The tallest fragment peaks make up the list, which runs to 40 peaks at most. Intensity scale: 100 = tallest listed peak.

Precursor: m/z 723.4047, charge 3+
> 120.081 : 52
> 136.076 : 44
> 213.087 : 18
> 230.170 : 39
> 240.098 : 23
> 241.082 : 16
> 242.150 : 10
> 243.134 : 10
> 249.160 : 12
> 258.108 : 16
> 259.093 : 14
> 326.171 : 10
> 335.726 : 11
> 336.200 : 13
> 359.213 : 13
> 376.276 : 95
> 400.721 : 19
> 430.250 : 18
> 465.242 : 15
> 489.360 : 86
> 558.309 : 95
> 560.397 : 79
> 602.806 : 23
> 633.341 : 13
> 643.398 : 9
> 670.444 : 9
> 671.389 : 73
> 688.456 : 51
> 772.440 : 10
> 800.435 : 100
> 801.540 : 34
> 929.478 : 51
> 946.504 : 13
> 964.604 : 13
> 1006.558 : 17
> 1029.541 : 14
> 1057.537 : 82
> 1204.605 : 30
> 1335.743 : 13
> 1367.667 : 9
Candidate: [TMT6plex]-EAQLEEQFYLQALK[TMT6plex] - 99%
Mods: a TMT 6/10/11-plex tag on the N-terminus and a TMT 6/10/11-plex tag on K14; Molecular formula: C94[13C]8H160N20[15N]2O29; Calculated monoisotopic mass: 2167.1931 Da; Precursor error: -0.4 ppm; Explained intensity: 86%; Bond coverage: 13 of 13; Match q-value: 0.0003; Taxon: Homo sapiens; Observed mass: 2167.192 Da; Order not shown by the fragments: none
Peak assignments:
- immonium F, 120.08
- immonium Y, 136.08
- cleaved tag, 230.17
- int EQ-H2O, 240.10
- int EE-H2O, 241.08
- int QL, 242.15
- int LE, 243.13
- int EQ, 258.11
- int EE, 259.09
- b1, 359.21
- y1, 376.28
- b2, 430.25
- y2, 489.36
- b3, 558.31
- y3, 560.40
- a4, 643.40
- y4-H2O, 670.44
- b4, 671.39
- y4, 688.46
- a5, 772.44
- b5, 800.44
- y5, 801.54
- b6, 929.48
- y6, 964.60
- a7, 1029.54
- b7, 1057.54
- b8, 1204.61
- b9, 1367.67

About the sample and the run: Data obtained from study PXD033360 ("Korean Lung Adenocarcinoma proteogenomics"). Source species: Homo sapiens. The sample: material: lung tissue; clinical group: never-smoker lung adenocarcinoma without EGFR or ALK alteration; extract: tryptic peptides, high-pH reversed-phase fraction, global proteome; fraction: 12. The protease here was trypsin. The instrument was Q Exactive, and the fragmentation method was HCD.